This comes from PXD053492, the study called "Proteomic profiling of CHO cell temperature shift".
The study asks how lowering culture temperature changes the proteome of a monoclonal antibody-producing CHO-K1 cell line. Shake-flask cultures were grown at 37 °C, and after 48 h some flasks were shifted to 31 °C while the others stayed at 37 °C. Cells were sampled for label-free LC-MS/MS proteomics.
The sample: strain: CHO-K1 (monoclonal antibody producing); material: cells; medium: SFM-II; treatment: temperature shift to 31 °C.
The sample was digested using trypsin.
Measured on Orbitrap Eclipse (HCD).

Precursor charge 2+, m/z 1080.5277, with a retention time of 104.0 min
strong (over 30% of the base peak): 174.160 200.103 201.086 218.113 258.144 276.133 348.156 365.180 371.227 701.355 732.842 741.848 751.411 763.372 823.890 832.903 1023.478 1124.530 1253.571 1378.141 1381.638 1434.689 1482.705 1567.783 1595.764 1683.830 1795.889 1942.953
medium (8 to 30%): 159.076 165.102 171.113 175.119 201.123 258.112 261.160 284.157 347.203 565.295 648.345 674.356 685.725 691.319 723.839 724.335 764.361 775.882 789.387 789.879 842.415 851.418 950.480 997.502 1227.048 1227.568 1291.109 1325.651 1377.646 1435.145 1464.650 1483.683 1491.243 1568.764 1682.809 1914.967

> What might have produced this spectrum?
AVTGYRDPYTEQTISLFQA (very strong, 99%)

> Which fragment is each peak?
1595.764	b14
741.848	b13^2
258.144	int VTG
276.133	int FQ
732.842	b13-18^2
1253.571	b11
832.903	b15-18^2
1795.889	b16
218.113	y2
763.372	b7
1482.705	b13
365.180	y3
200.103	y2-18
1381.638	b12
1942.953	b17
1124.530	b10
201.086	y2-17
348.156	y3-17
1023.478	b9
1682.809	b15
691.319	b12^2
159.076	int TG
201.123	int VT
1464.650	b13-18
1914.967	a17
789.879	b14-17^2
842.415	b8-18
171.113	b2
648.345	b6
789.387	b14-18^2
565.295	y5
261.160	int LF

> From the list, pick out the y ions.
y2, y3 and y5.

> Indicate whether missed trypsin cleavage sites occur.
Yes; the enzyme missed 1, after R6.